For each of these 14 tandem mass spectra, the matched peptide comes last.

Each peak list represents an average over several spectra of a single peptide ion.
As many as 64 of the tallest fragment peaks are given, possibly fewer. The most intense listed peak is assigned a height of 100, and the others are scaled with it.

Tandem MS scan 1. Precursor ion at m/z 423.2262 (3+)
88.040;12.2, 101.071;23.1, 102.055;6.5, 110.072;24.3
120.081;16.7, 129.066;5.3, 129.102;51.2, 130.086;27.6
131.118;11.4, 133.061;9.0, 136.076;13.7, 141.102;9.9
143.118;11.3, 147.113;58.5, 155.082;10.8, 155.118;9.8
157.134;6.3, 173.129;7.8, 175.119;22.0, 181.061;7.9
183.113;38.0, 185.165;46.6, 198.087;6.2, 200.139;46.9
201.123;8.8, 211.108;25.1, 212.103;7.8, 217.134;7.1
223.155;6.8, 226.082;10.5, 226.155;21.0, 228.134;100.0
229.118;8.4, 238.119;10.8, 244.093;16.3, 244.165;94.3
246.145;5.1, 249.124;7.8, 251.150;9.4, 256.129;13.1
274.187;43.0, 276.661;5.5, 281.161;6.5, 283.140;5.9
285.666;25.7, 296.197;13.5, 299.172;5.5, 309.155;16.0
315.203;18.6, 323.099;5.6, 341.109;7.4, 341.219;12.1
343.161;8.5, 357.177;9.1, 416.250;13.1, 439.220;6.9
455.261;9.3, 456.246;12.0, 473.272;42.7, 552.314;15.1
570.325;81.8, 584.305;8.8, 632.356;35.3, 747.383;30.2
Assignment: LNIDQNPGTAPK [confident]
Molecular formula: C54H90N16O19; Intensity explained: 63%; Bond coverage: 10 of 11; From protein: Thioredoxin 1 (trxA, P0AA25)
Peak annotations: 228.134 -> b2, 244.165 -> y2, 570.325 -> y6, 147.113 -> y1, 129.102 -> y1-H2O, 200.139 -> a2, 473.272 -> y5, 130.086 -> y1-NH3, 285.666 -> y6²⁺, 211.108 -> b2-NH3, 101.071 -> Imm-Q, 226.155 -> y2-H2O, 315.203 -> y3, 244.093 -> int DQ, 552.314 -> y6-H2O, 256.129 -> int PGT, 416.250 -> y4, 88.040 -> Imm-D, 341.219 -> b3, 456.246 -> b4, 155.082 -> int PG, 238.119 -> int PGT-H2O, 455.261 -> y5-H2O, 357.177 -> int IDQ, 201.123 -> int ID-CO, 584.305 -> b5, 343.161 -> int NID, 229.118 -> int ID, 212.103 -> int NP, 439.220 -> b4-NH3, 276.661 -> y6-H2O²⁺

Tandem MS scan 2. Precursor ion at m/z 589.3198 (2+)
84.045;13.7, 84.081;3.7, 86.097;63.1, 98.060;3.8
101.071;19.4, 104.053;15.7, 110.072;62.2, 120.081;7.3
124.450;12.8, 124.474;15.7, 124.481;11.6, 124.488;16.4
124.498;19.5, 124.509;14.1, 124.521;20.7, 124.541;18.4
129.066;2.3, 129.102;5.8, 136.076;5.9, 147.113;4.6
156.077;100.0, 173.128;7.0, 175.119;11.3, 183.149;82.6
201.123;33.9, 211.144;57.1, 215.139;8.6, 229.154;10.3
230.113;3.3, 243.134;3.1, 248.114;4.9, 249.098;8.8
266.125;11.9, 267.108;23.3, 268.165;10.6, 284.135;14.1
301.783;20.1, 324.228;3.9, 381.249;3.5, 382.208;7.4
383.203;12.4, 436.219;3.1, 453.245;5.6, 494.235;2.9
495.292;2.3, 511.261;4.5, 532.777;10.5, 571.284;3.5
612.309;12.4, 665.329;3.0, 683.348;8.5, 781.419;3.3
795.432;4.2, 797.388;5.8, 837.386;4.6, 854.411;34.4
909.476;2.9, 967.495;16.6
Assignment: LPLGNATQVQH [confident]
Molecular formula: C51H84N16O16; Intensity explained: 67%; Bond coverage: 10 of 10; From protein: D-3-phosphoglycerate dehydrogenase (serA, P0A9T0)
Peak annotations: 156.077 -> y1, 183.149 -> a2, 86.097 -> Imm-L/I, 110.072 -> Imm-H, 211.144 -> b2, 854.411 -> y8, 267.108 -> y2-NH3, 101.071 -> Imm-Q, 967.495 -> y9, 284.135 -> y2, 84.045 -> Imm-Q-NH3, 612.309 -> y5, 383.203 -> y3, 266.125 -> y2-H2O, 268.165 -> int PLG, 532.777 -> y10²⁺, 683.348 -> y6, 382.208 -> int PLGN, 797.388 -> y7, 453.245 -> int PLGNA, 837.386 -> y8-NH3, 511.261 -> y4, 795.432 -> b8, 324.228 -> b3, 381.249 -> b4, 230.113 -> int TQ, 494.235 -> y4-NH3, 495.292 -> b5

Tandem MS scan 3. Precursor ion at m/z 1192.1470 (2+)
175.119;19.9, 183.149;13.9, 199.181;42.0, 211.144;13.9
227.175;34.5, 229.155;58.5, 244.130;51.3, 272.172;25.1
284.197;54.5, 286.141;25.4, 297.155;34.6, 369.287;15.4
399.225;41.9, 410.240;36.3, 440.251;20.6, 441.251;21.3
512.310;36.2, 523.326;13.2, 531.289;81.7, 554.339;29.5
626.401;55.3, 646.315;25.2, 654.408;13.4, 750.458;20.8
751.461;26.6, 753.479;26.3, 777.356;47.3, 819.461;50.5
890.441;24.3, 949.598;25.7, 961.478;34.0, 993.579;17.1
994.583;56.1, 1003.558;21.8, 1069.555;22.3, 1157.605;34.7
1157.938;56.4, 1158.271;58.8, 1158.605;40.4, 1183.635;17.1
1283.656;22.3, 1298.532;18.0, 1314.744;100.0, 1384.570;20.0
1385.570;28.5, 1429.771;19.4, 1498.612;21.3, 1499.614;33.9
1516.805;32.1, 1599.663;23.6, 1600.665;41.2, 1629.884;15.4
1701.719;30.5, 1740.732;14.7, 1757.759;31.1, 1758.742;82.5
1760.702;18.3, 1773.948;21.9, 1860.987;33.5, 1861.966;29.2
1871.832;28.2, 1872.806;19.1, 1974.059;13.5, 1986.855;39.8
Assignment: LPAQLSGSLSDPTLTFEPGALLR [confident]
Molecular formula: C107H175N27O34; Intensity explained: 25%; Bond coverage: 11 of 22; From protein: Probable phospholipid transport protein YdbH (ydbH, P52645)
Peak annotations: 1314.744 -> y12, 626.401 -> y6, 410.240 -> b4, 297.155 -> int PAQ, 1860.987 -> y18, 1516.805 -> y14, 1861.966 -> y18+i, 1069.555 -> b11, 1773.948 -> y17, 1003.558 -> y9, 175.119 -> y1, 1429.771 -> y13, 1183.635 -> precursor-NH3²⁺, 1629.884 -> y15, 183.149 -> a2, 211.144 -> b2, 1974.059 -> y19, 523.326 -> b5

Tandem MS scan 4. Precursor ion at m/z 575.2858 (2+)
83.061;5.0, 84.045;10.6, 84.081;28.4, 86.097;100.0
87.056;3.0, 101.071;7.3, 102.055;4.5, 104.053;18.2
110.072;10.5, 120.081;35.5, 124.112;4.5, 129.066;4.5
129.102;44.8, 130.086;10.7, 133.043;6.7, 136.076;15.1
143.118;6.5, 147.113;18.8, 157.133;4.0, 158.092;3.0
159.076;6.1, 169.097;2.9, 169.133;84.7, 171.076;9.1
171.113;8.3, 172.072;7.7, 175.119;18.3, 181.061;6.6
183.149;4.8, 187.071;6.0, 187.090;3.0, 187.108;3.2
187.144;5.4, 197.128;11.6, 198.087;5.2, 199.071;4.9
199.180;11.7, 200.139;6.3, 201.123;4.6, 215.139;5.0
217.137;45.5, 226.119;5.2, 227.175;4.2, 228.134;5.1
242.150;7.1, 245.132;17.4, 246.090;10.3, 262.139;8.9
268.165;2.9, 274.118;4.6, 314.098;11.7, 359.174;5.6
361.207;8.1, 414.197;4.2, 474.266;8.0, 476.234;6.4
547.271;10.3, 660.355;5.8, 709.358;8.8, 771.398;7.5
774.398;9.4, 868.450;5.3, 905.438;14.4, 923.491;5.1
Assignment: LMMNLADVDK [confident]
Molecular formula: C48H84N12O16S2; Intensity explained: 46%; Bond coverage: 8 of 9; From protein: Uncharacterized ABC transporter permease YbbP (ybbP, P77504)
Peak annotations: 86.097 -> Imm-L/I, 217.137 -> a2, 129.102 -> y1-H2O, 84.081 -> Imm-K-NH3, 147.113 -> y1, 104.053 -> Imm-M, 245.132 -> b2, 905.438 -> y8, 130.086 -> y1-NH3, 547.271 -> y5, 774.398 -> y7, 262.139 -> y2, 361.207 -> y3, 476.234 -> y4, 660.355 -> y6, 359.174 -> int MNL, 414.197 -> int NLAD, 87.056 -> Imm-N

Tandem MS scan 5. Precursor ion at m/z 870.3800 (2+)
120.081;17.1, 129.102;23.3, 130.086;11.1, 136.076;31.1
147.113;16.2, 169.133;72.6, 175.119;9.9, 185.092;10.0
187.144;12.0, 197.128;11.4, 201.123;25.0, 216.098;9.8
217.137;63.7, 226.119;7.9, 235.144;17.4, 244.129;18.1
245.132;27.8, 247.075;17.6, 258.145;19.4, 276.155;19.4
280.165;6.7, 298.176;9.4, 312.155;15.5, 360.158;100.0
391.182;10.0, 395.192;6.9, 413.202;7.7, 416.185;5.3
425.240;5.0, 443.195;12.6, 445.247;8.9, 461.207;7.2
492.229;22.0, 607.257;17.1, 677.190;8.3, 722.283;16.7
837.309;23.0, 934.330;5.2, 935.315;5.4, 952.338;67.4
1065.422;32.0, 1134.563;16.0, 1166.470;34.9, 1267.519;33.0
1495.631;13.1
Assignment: LMDLTTLN[Deamidated]DDDTDEK [confident]
Molecular formula: C70H114N16O33S; Intensity explained: 63%; Bond coverage: 13 of 14; From protein: Deoxyribose-phosphate aldolase (deoC, P0A6L0)
Peak annotations: 360.158 -> b3, 952.338 -> y8, 217.137 -> a2, 1166.470 -> y10, 1267.519 -> y11, 1065.422 -> y9, 245.132 -> b2, 129.102 -> y1-H2O, 837.309 -> y7, 492.229 -> y4, 276.155 -> y2, 258.145 -> y2-H2O, 247.075 -> int MD, 607.257 -> y5, 722.283 -> y6, 147.113 -> y1, 1495.631 -> y13, 130.086 -> y1-NH3, 391.182 -> y3, 461.207 -> int MDLT, 935.315 -> y8-NH3, 934.330 -> y8-H2O

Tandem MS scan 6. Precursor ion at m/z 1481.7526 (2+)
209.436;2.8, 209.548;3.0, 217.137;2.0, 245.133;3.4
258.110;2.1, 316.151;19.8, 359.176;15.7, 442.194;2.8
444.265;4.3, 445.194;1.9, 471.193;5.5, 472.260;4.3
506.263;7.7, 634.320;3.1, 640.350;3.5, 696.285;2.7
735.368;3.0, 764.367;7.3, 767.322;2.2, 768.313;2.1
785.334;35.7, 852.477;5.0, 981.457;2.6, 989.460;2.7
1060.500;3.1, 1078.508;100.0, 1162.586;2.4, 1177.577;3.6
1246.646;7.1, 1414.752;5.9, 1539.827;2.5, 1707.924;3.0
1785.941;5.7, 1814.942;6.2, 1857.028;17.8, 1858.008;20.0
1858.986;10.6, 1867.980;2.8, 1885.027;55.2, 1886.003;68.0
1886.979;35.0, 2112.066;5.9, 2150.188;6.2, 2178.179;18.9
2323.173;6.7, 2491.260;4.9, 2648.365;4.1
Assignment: LMNLPAPNPEAPREGVVVPPVPDQEPEA [fairly confident]
Molecular formula: C131H208N34O42S; Intensity explained: 51%; Bond coverage: 12 of 27; From protein: Acetyl-coenzyme A carboxylase carboxyl transferase subunit beta (accD, P0A9Q5)
Peak annotations: 1078.508 -> y10, 785.334 -> y7, 316.151 -> y3, 2178.179 -> b21, 359.176 -> b3, 506.263 -> int PPVPD, 2323.173 -> y22, 1814.942 -> y17, 2150.188 -> a21, 2112.066 -> y20, 1785.941 -> b17, 2491.260 -> y24, 472.260 -> b4, 444.265 -> a4, 1177.577 -> y11, 640.350 -> b6, 245.133 -> b2, 634.320 -> int PPVPDQ, 1867.980 -> b18-NH3, 696.285 -> int PDQEPE, 981.457 -> y9, 767.322 -> y7-H2O, 258.110 -> int QE, 768.313 -> y7-NH3, 217.137 -> a2, 445.194 -> y4

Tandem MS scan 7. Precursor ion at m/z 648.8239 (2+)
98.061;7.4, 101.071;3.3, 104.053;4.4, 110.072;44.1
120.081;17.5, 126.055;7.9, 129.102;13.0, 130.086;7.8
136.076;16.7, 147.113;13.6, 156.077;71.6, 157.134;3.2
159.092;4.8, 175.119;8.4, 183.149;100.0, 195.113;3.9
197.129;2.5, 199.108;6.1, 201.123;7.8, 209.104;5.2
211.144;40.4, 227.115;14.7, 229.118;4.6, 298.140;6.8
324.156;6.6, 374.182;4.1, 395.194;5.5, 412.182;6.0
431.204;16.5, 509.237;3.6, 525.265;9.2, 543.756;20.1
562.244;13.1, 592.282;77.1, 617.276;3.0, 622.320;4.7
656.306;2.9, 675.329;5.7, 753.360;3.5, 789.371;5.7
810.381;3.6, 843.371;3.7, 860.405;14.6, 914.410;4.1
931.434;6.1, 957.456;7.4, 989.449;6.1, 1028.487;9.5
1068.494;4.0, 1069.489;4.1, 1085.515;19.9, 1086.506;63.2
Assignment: LPPEANLMGFAH [confident]
Molecular formula: C59H89N15O16S; Intensity explained: 78%; Bond coverage: 11 of 11; From protein: Hydrogenase-1 large chain (hyaB, P0ACD8)
Peak annotations: 183.149 -> a2, 592.282 -> y11²⁺, 156.077 -> y1, 1086.506 -> y10, 110.072 -> Imm-H, 211.144 -> b2, 543.756 -> y10²⁺, 120.081 -> Imm-F, 431.204 -> y4, 227.115 -> y2, 860.405 -> y8, 562.244 -> y5, 525.265 -> int PEANL, 298.140 -> int PEA, 324.156 -> int PPE, 989.449 -> y9, 412.182 -> int PEAN, 789.371 -> y7, 675.329 -> y6, 395.194 -> int PPEA, 209.104 -> y2-H2O, 622.320 -> b6, 104.053 -> Imm-M, 374.182 -> y3, 1069.489 -> y10-H2O+i, 1068.494 -> y10-H2O, 195.113 -> int PP, 509.237 -> int PPEAN, 656.306 -> int PEANLM

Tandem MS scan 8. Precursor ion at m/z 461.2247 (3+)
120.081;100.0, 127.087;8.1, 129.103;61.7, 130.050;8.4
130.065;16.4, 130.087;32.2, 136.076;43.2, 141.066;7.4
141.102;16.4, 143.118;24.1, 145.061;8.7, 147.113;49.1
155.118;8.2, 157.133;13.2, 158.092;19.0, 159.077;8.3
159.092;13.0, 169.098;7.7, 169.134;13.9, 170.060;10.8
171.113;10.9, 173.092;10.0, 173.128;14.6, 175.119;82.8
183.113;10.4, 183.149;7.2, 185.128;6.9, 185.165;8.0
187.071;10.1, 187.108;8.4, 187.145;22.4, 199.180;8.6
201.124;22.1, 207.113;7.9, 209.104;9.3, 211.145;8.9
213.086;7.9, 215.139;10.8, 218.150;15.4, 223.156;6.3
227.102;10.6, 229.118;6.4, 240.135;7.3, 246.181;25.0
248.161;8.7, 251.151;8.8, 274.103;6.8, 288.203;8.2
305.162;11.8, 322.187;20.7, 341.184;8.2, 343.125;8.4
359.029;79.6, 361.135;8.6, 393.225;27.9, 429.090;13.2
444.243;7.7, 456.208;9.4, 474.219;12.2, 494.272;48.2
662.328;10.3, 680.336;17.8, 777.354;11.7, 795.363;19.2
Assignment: LSGDTLDGETAFR [confident]
Molecular formula: C58H92N16O23; Intensity explained: 40%; Bond coverage: 8 of 12; From protein: Alanine--tRNA ligase (alaS, P00957)
Peak annotations: 120.081 -> Imm-F, 175.119 -> y1, 494.272 -> y4, 393.225 -> y3, 201.124 -> b2, 322.187 -> y2, 795.363 -> y7, 158.092 -> y1-NH3, 680.336 -> y6, 173.128 -> a2, 474.219 -> b5, 305.162 -> y2-NH3, 777.354 -> y7-H2O, 183.113 -> b2-H2O, 662.328 -> y6-H2O, 456.208 -> b5-H2O, 361.135 -> int SGDT, 240.135 -> b3-H2O, 274.103 -> int GDT

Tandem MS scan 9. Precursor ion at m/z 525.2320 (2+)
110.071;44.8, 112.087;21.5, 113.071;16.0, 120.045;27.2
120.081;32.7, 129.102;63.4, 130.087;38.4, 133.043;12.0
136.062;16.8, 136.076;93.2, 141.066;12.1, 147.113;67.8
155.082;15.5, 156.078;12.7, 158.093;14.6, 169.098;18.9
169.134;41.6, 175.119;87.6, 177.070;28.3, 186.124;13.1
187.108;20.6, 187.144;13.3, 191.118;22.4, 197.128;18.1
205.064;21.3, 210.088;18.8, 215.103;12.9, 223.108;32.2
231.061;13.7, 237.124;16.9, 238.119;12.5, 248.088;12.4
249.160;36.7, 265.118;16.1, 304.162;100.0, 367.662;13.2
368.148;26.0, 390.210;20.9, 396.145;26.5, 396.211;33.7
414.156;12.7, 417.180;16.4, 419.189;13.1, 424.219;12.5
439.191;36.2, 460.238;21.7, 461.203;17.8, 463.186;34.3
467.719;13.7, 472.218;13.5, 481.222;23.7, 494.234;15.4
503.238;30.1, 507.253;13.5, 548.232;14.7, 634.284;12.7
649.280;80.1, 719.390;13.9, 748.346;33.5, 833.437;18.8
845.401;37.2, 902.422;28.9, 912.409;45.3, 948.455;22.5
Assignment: M[Oxidation]GPVTEDER [confident]
Molecular formula: C41H68N12O18S; Intensity explained: 29%; Bond coverage: 8 of 8; From protein: Uncharacterized protein YjgR (yjgR, P39342)
Peak annotations: 304.162 -> y2, 175.119 -> y1, 649.280 -> y5, 845.401 -> y7, 748.346 -> y6, 902.422 -> y8, 177.070 -> a2, 112.087 -> Imm-R-NH3, 205.064 -> b2, 548.232 -> y4, 158.093 -> y1-NH3, 419.189 -> y3, 238.119 -> b3-CH4SO, 141.066 -> b2-CH4SO

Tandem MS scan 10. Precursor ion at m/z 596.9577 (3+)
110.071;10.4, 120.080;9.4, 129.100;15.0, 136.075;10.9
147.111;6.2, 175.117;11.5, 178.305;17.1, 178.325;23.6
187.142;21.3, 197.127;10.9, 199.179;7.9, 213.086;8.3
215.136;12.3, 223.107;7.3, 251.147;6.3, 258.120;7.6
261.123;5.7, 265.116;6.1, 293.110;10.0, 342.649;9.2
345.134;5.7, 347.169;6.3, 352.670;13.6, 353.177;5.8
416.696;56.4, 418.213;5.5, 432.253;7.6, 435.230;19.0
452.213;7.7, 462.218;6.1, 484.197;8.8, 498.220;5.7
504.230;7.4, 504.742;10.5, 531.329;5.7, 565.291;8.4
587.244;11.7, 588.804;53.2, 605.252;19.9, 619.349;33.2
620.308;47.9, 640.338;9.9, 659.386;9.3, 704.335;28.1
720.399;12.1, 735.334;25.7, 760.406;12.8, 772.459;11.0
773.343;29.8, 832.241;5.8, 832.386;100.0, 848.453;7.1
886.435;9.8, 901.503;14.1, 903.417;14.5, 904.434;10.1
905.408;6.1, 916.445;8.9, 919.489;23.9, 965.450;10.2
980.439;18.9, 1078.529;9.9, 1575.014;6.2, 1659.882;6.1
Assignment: M[Oxidation]LNETPALAPDGQPYR [confident]
Molecular formula: C77H121N21O26S; Intensity explained: 43%; Bond coverage: 9 of 15; From protein: Aldose 1-epimerase (galM, P0A9C3)
Peak annotations: 832.386 -> y7, 416.696 -> y7²⁺, 620.308 -> y5, 773.343 -> b7, 735.334 -> y6, 605.252 -> b5, 435.230 -> y3, 903.417 -> y8, 587.244 -> b5-H2O, 175.117 -> y1, 136.075 -> Imm-Y, 197.127 -> b2-CH4SO, 904.434 -> y8+i, 565.291 -> int PALAPD, 213.086 -> int PD, 452.213 -> y8²⁺, 347.169 -> a3, 345.134 -> int NET, 261.123 -> b2

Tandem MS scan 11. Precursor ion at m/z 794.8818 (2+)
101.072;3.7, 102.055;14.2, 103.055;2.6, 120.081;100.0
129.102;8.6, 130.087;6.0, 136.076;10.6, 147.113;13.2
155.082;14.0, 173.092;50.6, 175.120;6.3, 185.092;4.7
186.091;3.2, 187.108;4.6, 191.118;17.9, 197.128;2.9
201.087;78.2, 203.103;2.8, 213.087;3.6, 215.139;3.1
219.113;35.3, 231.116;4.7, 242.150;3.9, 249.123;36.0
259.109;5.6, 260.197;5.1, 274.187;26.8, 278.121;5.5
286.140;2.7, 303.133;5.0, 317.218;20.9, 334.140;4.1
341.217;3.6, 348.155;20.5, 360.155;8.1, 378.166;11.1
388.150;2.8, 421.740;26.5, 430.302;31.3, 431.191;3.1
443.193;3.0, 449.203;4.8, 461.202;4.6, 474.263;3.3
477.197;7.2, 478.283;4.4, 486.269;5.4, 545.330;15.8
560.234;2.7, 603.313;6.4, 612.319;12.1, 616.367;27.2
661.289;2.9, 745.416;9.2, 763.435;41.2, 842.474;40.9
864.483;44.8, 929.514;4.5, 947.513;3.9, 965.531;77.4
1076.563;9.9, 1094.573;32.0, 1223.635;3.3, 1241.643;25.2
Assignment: M[Oxidation]AEFETTFADLGLK [confident]
Molecular formula: C71H109N15O24S; Intensity explained: 80%; Bond coverage: 11 of 13; From protein: ATP-dependent RNA helicase DeaD (deaD, P0A9P6)
Peak annotations: 120.081 -> Imm-F, 201.087 -> int AE, 965.531 -> y9, 173.092 -> int AE-CO, 864.483 -> y8, 763.435 -> y7, 249.123 -> int TF, 219.113 -> int FA, 1094.573 -> y10, 430.302 -> y4, 616.367 -> y6, 1241.643 -> y11, 317.218 -> y3, 348.155 -> int AEF, 191.118 -> int FA-CO, 545.330 -> y5, 102.055 -> Imm-E, 155.082 -> b2-CH4SO, 147.113 -> y1, 612.319 -> y11-H2O²⁺, 378.166 -> int FET, 1076.563 -> y10-H2O, 129.102 -> y1-H2O, 360.155 -> int FET-H2O, 477.197 -> int AEFE, 130.087 -> y1-NH3, 260.197 -> y2, 231.116 -> int TF-H2O, 185.092 -> int TT-H2O, 334.140 -> int FAD, 947.513 -> y9-H2O, 474.263 -> y9-H2O²⁺, 1223.635 -> y11-H2O, 431.191 -> b4-CH4SO, 661.289 -> b6-CH4SO, 203.103 -> int TT, 560.234 -> b5-CH4SO, 286.140 -> int DLG

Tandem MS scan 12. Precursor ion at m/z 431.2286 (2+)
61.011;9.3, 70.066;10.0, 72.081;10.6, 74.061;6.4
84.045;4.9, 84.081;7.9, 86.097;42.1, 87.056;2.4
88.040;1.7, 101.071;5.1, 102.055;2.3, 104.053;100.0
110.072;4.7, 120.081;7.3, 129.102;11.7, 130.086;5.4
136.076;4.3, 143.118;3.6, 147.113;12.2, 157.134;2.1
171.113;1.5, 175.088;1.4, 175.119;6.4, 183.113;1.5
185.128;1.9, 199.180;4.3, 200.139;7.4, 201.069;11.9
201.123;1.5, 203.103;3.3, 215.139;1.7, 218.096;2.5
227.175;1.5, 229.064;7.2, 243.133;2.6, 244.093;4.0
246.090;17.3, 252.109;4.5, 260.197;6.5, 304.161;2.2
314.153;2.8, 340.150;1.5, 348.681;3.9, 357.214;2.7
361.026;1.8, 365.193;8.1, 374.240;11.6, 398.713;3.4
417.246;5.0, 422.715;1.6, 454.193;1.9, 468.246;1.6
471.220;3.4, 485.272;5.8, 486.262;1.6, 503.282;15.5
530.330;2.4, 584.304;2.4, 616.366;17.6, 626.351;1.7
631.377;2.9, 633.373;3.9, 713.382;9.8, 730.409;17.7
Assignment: MNIENLK [confident]
Molecular formula: C36H64N10O12S; Intensity explained: 66%; Bond coverage: 6 of 6; From protein: Protein GnsB (gnsB, P77695)
Peak annotations: 104.053 -> Imm-M, 86.097 -> Imm-L/I, 730.409 -> y6, 616.366 -> y5, 246.090 -> b2, 503.282 -> y4, 147.113 -> y1, 129.102 -> y1-H2O, 374.240 -> y3, 713.382 -> y6-NH3, 84.081 -> Imm-K-NH3, 229.064 -> b2-NH3, 260.197 -> y2, 485.272 -> y4-H2O, 130.086 -> y1-NH3, 84.045 -> Imm-E-H2O, 244.093 -> int EN, 471.220 -> int NIEN, 357.214 -> y3-NH3, 243.133 -> int IE, 218.096 -> a2, 87.056 -> Imm-N, 102.055 -> Imm-E, 215.139 -> int IE-CO, 422.715 -> precursor-NH3²⁺

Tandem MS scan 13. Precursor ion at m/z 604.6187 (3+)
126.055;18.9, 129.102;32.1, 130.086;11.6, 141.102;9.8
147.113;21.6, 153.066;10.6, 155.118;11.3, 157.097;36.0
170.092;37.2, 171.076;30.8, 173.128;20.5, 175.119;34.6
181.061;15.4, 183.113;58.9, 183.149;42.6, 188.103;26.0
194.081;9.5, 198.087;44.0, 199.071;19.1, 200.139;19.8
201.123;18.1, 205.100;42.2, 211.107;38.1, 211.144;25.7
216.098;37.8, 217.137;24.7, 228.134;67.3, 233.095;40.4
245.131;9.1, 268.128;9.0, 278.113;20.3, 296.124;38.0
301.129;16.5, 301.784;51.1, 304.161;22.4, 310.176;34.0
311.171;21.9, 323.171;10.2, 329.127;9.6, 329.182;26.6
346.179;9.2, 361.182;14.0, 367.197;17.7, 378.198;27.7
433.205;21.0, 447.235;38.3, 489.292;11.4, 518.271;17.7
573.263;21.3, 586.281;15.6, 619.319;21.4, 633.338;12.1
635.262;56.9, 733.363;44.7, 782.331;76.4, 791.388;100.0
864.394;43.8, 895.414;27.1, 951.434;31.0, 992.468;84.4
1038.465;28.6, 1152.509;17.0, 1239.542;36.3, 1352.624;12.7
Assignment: LNTMLSNSSMNTAHYK [confident]
Molecular formula: C75H122N22O26S2; Intensity explained: 32%; Bond coverage: 14 of 15; From protein: Periplasmic oligopeptide-binding protein OppA (oppA, P23843)
Peak annotations: 228.134 -> b2, 733.363 -> y6, 864.394 -> y7, 447.235 -> y3, 211.107 -> b2-NH3, 1239.542 -> y11, 310.176 -> y2, 129.102 -> y1-H2O, 951.434 -> y8, 1038.465 -> y9, 329.182 -> b3, 311.171 -> b3-H2O, 147.113 -> y1, 619.319 -> y5, 433.205 -> int TMLS, 200.139 -> a2, 518.271 -> y4, 1152.509 -> y10, 1352.624 -> y12, 130.086 -> y1-NH3, 346.179 -> int TML

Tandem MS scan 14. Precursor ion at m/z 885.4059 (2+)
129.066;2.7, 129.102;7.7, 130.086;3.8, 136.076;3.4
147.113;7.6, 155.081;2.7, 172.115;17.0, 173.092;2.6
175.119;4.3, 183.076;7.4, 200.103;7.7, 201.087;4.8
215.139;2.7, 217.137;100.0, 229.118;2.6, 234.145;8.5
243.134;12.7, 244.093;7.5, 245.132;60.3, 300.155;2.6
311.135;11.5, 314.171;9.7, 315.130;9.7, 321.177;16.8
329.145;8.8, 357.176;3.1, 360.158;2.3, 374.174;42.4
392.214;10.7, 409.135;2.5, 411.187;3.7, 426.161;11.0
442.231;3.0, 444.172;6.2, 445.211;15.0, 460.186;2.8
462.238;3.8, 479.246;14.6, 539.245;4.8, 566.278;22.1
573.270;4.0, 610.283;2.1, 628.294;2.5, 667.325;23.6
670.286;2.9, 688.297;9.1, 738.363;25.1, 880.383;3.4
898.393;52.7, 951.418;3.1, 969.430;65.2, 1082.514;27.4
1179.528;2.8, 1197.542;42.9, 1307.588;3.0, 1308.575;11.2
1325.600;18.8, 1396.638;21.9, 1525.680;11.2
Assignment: MLEAQDLAC[Carbamidomethyl]ATSSASSK [confident]
Molecular formula: C70H120N20O29S2; Intensity explained: 93%; Bond coverage: 15 of 16; From protein: Aerobic glycerol-3-phosphate dehydrogenase (glpD, P13035)
Peak annotations: 217.137 -> a2, 969.430 -> y10, 245.132 -> b2, 898.393 -> y9, 1197.542 -> y12, 374.174 -> b3, 1082.514 -> y11, 738.363 -> y8, 667.325 -> y7, 566.278 -> y6, 1396.638 -> y14, 1325.600 -> y13, 321.177 -> y3, 445.211 -> b4, 479.246 -> y5, 243.134 -> int LE, 311.135 -> int EAQ-H2O, 1308.575 -> y13-NH3, 1525.680 -> y15, 392.214 -> y4, 315.130 -> int AQD, 314.171 -> int LEA, 688.297 -> b6, 329.145 -> int EAQ, 234.145 -> y2, 129.102 -> y1-H2O, 200.103 -> int AQ, 147.113 -> y1, 244.093 -> int QD, 183.076 -> int EA-H2O, 444.172 -> int EAQD, 201.087 -> int EA, 573.270 -> b5, 130.086 -> y1-NH3, 880.383 -> y9-H2O, 951.418 -> y10-H2O, 357.176 -> int QDL, 1307.588 -> y13-H2O, 442.231 -> int LEAQ, 670.286 -> b6-H2O, 460.186 -> int DLAC[Carbamidomethyl], 1179.528 -> y12-H2O, 155.081 -> int AT-H2O, 215.139 -> int LE-CO, 173.092 -> int AT, 300.155 -> int DLA, 229.118 -> int DL

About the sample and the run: Sample from Escherichia coli. Fragmentation mode: HCD.